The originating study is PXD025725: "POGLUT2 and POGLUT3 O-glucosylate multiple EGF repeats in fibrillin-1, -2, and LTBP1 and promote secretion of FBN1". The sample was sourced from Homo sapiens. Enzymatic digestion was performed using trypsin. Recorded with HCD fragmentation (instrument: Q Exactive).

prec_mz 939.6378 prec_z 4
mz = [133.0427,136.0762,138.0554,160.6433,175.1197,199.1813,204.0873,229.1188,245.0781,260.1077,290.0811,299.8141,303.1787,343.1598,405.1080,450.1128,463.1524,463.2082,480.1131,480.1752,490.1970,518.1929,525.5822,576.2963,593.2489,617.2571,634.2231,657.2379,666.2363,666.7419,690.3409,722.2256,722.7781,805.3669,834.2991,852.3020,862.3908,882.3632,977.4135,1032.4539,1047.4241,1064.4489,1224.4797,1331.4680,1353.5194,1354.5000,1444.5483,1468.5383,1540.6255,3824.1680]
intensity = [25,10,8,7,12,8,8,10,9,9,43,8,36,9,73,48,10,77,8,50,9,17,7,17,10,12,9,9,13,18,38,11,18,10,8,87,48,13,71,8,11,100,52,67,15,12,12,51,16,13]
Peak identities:
mz,ion
175.1197,y1+ +R
303.1787,y2+ +Q
463.2082,y3+ +C[Carbamidomethyl]
576.2963,y4+ +L
690.3409,y5+ +N
805.3669,y6+ +D
862.3908,y7+ +G
977.4135,y8+ +N[Deamidated]
1064.4489,y9+ +S
1224.4797,y10+ +C[Carbamidomethyl]
1353.5194,y11+ +E
1468.5383,y12+ +D
290.0811,b2+ +C[Carbamidomethyl]E
450.1128,b3+ +C[Carbamidomethyl]
852.3020,b7+
1331.4680,b11+
1444.5483,b12+ +L
1047.4241,y9-NH3+
834.2991,b7-H2O+
1540.6255,b13-NH3+
133.0427,a1+
229.1188,DL internal
245.0781,ED internal
260.1077,VC[Carbamidomethyl] internal
343.1598,NDL internal
405.1080,C[Carbamidomethyl]ED internal
480.1752,SYND internal
518.1929,C[Carbamidomethyl]EDI internal
136.0762,imm(Y)
Call: C[Carbamidomethyl]EC[Carbamidomethyl]PTGFSYNDLLLVC[Carbamidomethyl]EDIDEC[Carbamidomethyl]SN[Deamidated]GDNLC[Carbamidomethyl]QR via the M+1 peak
Probability: 90%
Molecular formula: C151H232N42O60S5 | Calculated monoisotopic mass: 3753.4997 Da | Explained intensity: 82% | Backbone bonds with an ion: 17 of 30 | Observed mass: 3754.522 Da (M+1 peak) | Stretches of unproven order: C1-E2, P4-F7, S8-D11, L13-I19